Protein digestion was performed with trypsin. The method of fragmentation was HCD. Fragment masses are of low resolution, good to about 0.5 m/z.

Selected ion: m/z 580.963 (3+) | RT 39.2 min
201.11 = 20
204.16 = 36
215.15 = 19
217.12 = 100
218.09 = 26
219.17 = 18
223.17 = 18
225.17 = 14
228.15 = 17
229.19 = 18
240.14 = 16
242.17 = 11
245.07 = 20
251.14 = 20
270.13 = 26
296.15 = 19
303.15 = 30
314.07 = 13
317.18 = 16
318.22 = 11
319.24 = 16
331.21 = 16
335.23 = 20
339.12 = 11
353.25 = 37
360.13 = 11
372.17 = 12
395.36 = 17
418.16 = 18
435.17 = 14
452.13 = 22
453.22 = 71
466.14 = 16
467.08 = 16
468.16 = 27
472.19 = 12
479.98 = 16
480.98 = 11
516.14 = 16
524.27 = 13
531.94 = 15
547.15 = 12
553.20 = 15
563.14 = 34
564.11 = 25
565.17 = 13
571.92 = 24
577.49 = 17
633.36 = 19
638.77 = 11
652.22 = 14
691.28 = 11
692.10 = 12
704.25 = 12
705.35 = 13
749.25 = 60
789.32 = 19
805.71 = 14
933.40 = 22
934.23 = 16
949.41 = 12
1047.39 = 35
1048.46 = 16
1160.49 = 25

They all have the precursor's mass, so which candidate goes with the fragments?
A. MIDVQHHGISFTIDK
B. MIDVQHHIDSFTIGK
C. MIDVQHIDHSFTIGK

Choice C, MIDVQHIDHSFTIGK. The b and y ions that match come to 8 for A, 11 for B and 14 for C.

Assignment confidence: very strong, 99%
Peak annotations: y2 at 204.16; a2 at 217.12; b2 at 245.07; y3 at 317.18; b3 at 360.13; y7 2+ at 395.36; y4 at 418.16; y8 2+ at 453.22; y6 at 652.22; y12 2+ at 691.28; y13 2+ at 749.25; y7 at 789.32; y14 2+ at 805.71